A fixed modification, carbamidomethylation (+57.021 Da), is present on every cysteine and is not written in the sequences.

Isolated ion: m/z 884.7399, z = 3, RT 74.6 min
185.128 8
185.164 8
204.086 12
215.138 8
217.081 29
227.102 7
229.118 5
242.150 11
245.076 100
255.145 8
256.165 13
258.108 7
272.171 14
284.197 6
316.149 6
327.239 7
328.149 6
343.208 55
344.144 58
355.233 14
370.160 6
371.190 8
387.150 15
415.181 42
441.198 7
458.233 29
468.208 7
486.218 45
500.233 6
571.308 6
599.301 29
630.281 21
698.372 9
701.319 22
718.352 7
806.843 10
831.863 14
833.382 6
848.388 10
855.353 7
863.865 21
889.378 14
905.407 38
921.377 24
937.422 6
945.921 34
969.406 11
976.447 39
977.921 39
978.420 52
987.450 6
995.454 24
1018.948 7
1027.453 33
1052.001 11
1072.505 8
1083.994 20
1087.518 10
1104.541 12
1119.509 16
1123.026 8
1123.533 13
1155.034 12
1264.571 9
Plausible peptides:
1. DEVAALVIDNGSGM(+15.99)CKAGFAGDDAPR [very high, 99%]
Mods: oxidation on M14
Molecular formula: C109H174N32O41S2
Precursor error: +0.9 ppm
Matched intensity: 89%
Bonds covered: 19 of 25
Protein match: Beta actin (A4D0I0)
Location: 3-28
Precursor neutral mass: 2651.198 Da
Cleavage: one end was not made by the enzyme
Stretches of unproven order: D1-E2, G11-M14, G21-D22, P25-R26
Assigned peaks: b2+ = 245.076; b3+ = 344.144; y3+ = 343.208; y19++ M+1 = 978.420; b5+ = 486.218; b4+ = 415.181; y10+ = 976.447; y19++ = 977.921; y9+ = 905.407; y19-CH4SO++ = 945.921; y20++ = 1027.453; b6+ = 599.301; a2+ = 217.081; y4+ = 458.233; y20-CH4SO++ = 995.454; y18++ = 921.377; y7+ = 701.319; y6+ = 630.281; y17++ = 863.865; y21++ = 1083.994; y22++ = 1119.509; y2+ = 272.171; VAAL internal = 355.233; y18-CH4SO++ = 889.378; y17-CH4SO++ = 831.863; AAL internal = 256.165; y23-CH4SO++ M+1 = 1123.533; y23++ = 1155.034; y11+ = 1104.541; VAA internal = 242.150; y21-CH4SO++ = 1052.001; y19-NH3++ = 969.406; y8+ = 848.388; y16++ = 806.843; y11-NH3+ = 1087.518; y12+ = 1264.571; b7+ = 698.372; y23-CH4SO++ = 1123.026; AL internal = 185.128; EVAA internal = 371.190; y2-NH3+ = 255.145; b5-H2O+ = 468.208; y20-NH3++ = 1018.948; y17-NH3++ = 855.353; a3+ = 316.149; ALV internal = 284.197; a6+ = 571.308; EV internal = 229.118

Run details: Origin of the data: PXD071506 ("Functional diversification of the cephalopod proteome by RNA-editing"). Species listed for the study: Homo sapiens and Doryteuthis pealeii. The study examines how extensive ADAR-mediated RNA editing (protein recoding) in the squid Doryteuthis pealeii reshapes the proteome, covering protein abundance, stability, subcellular localization, post-translational modifications and enzyme activity. It uses multi-protease abundance proteomics, phosphoproteomics and solvent-shift assays, with follow-up functional work on edited variants of the E3 ligase MARCHF5. Protease for the digest: trypsin. MS/MS on Orbitrap Exploris 480, fragmentation by HCD.